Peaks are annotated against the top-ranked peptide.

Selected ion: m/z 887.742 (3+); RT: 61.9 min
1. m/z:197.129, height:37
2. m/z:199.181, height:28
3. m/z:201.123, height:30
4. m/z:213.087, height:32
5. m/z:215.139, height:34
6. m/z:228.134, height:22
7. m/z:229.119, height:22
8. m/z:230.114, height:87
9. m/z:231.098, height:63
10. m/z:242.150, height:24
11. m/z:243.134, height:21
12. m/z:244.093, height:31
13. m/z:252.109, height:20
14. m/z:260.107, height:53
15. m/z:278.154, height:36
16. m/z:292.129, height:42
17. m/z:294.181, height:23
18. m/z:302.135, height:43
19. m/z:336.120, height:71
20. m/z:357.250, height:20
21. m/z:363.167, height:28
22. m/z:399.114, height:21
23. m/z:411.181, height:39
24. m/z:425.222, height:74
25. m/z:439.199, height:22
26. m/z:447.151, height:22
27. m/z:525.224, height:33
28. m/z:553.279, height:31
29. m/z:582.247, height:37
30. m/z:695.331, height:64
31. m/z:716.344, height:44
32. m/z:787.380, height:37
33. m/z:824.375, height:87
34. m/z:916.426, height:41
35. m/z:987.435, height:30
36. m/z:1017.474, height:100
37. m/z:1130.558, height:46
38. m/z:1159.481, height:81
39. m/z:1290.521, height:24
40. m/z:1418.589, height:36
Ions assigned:
m/z 278.154: y2 +MK
m/z 425.222: y3 +F
m/z 553.279: y4 +Q
m/z 716.344: y5 +Y
m/z 787.380: y6 +A
m/z 916.426: y7 +E
m/z 1017.474: y8 +T
m/z 1130.558: y9 +I
m/z 411.181: b3 +[Carbamyl]-MVH
m/z 525.224: b4 +N
m/z 582.247: b5 +G
m/z 695.331: b6 +I
m/z 824.375: b7 +E
m/z 987.435: b8 +Y
m/z 1159.481: b10 +GD
m/z 1290.521: b11 +M
m/z 1418.589: b12 +Q
m/z 197.129: internal IT-H2O
m/z 213.087: internal TE-H2O
m/z 215.139: internal IT
m/z 231.098: internal TE
m/z 242.150: internal QL
m/z 243.134: internal IE
m/z 252.109: internal HN
m/z 260.107: internal MQ
m/z 292.129: internal YQ
m/z 302.135: internal TEA
m/z 336.120: internal YGD
m/z 363.167: internal AYQ
m/z 439.199: internal YQF
Hits:
  [Carbamyl]-MVHNGIEYGDMQLITEAYQFMK (confidence 80%)
Precursor neutral mass: 2660.204 Da

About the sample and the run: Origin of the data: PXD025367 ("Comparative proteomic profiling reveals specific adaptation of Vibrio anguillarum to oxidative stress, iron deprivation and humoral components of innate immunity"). Taxon: Vibrio anguillarum. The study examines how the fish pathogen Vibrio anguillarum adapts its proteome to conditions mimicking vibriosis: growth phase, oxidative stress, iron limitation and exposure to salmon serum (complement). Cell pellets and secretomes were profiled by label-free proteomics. Protease: trypsin. The mass spectrometer used was Q Exactive, with HCD as the fragmentation method.